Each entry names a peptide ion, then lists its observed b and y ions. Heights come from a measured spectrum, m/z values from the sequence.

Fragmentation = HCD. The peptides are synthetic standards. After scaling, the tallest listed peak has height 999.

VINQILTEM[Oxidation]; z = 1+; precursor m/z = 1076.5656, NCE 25
(166.053 | 30) y_1
(213.160 | 30) b_2
(295.096 | 70) y_2
(327.203 | 60) b_3
(396.144 | 110) y_3
(455.261 | 669) b_4
(509.228 | 360) y_4
(568.345 | 999) b_5
(622.312 | 160) y_5
(681.429 | 440) b_6
(750.370 | 50) y_6
(782.477 | 180) b_7
(864.413 | 80) y_7
(911.520 | 160) b_8

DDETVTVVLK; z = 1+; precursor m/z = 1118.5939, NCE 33
(147.113 | 234) y_1
(231.061 | 234) b_2
(260.197 | 375) y_2
(359.265 | 656) y_3
(360.104 | 406) b_3
(458.334 | 359) y_4
(461.151 | 999) b_4
(559.381 | 671) y_5
(560.220 | 468) b_5
(658.450 | 109) y_6
(661.268 | 780) b_6
(759.497 | 94) y_7
(760.336 | 328) b_7
(859.404 | 172) b_8
(888.540 | 62) y_8
(972.488 | 31) b_9
(1003.567 | 47) y_9

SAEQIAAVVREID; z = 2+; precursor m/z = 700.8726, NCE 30
(134.045 | 20) y_1
(159.076 | 150) b_2
(247.129 | 20) y_2
(288.119 | 190) b_3
(416.178 | 320) b_4
(513.291 | 20) b_10++
(529.262 | 150) b_5
(532.273 | 160) y_4
(577.812 | 20) b_11++
(600.299 | 60) b_6
(631.341 | 240) y_5
(671.336 | 50) b_7
(730.409 | 240) y_6
(770.404 | 30) b_8
(801.446 | 410) y_7
(872.484 | 999) y_8
(985.568 | 310) y_9
(1025.574 | 20) b_10
(1113.626 | 70) y_10
(1154.616 | 80) b_11
(1242.669 | 20) y_11

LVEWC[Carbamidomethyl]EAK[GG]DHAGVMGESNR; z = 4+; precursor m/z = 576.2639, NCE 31
(175.119 | 90) y_1
(213.160 | 390) b_2
(289.162 | 60) y_2
(342.202 | 110) b_3
(347.153 | 70) y_6++
(376.194 | 330) y_3
(505.237 | 160) y_4
(529.246 | 80) y_10++
(562.258 | 999) y_5
(586.759 | 110) y_11++
(592.258 | 170) y_15+++
(654.284 | 160) y_16+++
(693.298 | 410) y_6
(697.299 | 60) y_17+++
(707.828 | 320) y_12++
(730.321 | 80) y_18+++
(743.347 | 549) y_13++
(792.367 | 80) y_7
(807.868 | 470) y_14++
(849.388 | 220) y_8
(887.883 | 659) y_15++
(888.392 | 569) b_7
(920.425 | 140) y_9
(980.923 | 190) y_16++
(1057.484 | 80) y_10
(1172.511 | 40) y_11

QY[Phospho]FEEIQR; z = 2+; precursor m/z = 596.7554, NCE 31
(175.119 | 430) y_1
(303.178 | 659) y_2
(372.096 | 180) b_2
(411.211 | 10) y_6++
(416.262 | 719) y_3
(519.164 | 40) b_3
(545.304 | 879) y_4
(648.207 | 20) b_4
(674.347 | 769) y_5
(777.249 | 30) b_5
(821.415 | 999) y_6
(1018.392 | 10) b_7
(1064.445 | 220) y_7

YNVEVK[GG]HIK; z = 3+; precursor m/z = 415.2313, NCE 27
(147.113 | 320) y_1
(260.197 | 230) y_2
(278.114 | 460) b_2
(320.200 | 30) y_4++
(369.735 | 210) y_5++
(377.182 | 40) b_3
(397.256 | 330) y_3
(434.256 | 350) y_6++
(483.790 | 999) y_7++
(506.225 | 20) b_4
(540.812 | 739) y_8++
(639.394 | 390) y_4
(738.462 | 470) y_5
(867.505 | 669) y_6
(966.573 | 20) y_7

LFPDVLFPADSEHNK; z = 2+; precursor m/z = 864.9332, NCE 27
(147.113 | 40) y_1
(261.160 | 140) b_2
(398.215 | 40) y_3
(473.239 | 30) b_4
(572.308 | 350) b_5
(614.289 | 60) y_5
(628.817 | 40) y_11++
(685.392 | 140) b_6
(729.316 | 40) y_6
(734.857 | 829) y_13++
(800.353 | 30) y_7
(808.391 | 80) y_14++
(832.460 | 50) b_7
(897.406 | 999) y_8
(1044.474 | 420) y_9
(1157.559 | 250) y_10
(1256.627 | 40) y_11
(1371.654 | 40) y_12
(1468.711 | 170) y_13

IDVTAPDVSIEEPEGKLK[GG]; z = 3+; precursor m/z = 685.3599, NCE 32
(229.118 | 390) b_2
(261.156 | 190) y_1
(328.187 | 70) b_3
(374.240 | 110) y_2
(393.229 | 390) y_6++
(429.234 | 60) b_4
(500.271 | 110) b_5
(502.335 | 80) y_3
(559.356 | 240) y_4
(688.399 | 120) y_5
(712.351 | 60) b_7
(777.904 | 210) y_13++
(785.452 | 999) y_6
(811.420 | 30) b_8
(813.423 | 70) y_14++
(898.452 | 40) b_9
(914.494 | 150) y_7
(1011.536 | 20) b_10
(1043.537 | 210) y_8
(1156.621 | 80) y_9
(1243.653 | 130) y_10
(1342.721 | 30) y_11
(1554.801 | 40) y_13

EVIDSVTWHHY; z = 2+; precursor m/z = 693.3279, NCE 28
(182.081 | 120) y_1
(229.118 | 909) b_2
(319.140 | 310) y_2
(342.202 | 90) b_3
(456.199 | 350) y_3
(457.229 | 60) b_4
(465.217 | 120) y_7++
(522.730 | 160) y_8++
(534.261 | 40) b_9++
(544.261 | 70) b_5
(579.272 | 509) y_9++
(602.791 | 90) b_10++
(628.807 | 90) y_10++
(642.278 | 210) y_4
(743.326 | 689) y_5
(842.394 | 220) y_6
(929.426 | 529) y_7
(1044.453 | 999) y_8
(1157.537 | 689) y_9

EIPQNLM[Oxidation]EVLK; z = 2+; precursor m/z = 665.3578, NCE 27
(147.113 | 20) y_1
(243.134 | 20) b_2
(260.197 | 10) y_2
(544.294 | 999) y_9++
(635.343 | 20) y_5
(862.470 | 60) y_7
(990.529 | 20) y_8
(1087.582 | 120) y_9